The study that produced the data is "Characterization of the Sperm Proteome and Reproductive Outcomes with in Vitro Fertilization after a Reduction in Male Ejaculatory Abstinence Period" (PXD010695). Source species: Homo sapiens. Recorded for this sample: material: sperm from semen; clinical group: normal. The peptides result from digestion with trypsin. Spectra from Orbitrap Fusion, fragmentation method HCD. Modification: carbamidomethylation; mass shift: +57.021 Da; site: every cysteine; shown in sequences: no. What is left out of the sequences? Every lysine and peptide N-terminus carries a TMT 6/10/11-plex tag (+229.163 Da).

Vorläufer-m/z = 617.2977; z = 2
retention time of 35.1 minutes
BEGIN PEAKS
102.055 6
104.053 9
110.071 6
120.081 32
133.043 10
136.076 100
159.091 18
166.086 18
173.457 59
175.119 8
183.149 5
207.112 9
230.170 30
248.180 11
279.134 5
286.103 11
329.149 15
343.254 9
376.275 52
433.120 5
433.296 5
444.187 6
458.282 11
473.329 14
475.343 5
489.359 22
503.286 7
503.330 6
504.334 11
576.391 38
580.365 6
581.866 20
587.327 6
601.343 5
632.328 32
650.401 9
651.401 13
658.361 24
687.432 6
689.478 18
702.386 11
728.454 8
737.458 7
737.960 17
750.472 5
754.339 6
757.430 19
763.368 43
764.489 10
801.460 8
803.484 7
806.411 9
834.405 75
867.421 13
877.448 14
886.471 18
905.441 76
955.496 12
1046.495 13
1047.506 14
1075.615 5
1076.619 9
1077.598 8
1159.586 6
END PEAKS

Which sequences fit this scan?
- ICEMAAYF | 99%

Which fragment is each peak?
136.08 Y immonium, 905.44 b6, 834.41 b5, 763.37 b4, 120.08 F immonium, 632.33 b3, 230.17 whole tag, 166.09 y1, 329.15 y2, 877.45 a6, 133.04 C(cam) immonium, 104.05 M immonium, 806.41 a5, 343.25 b1, 503.29 b2, 102.06 E immonium

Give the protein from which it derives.
Coatomer subunit alpha (COPA, P53621), residues 1084 to 1091.

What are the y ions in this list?
y1 and y2.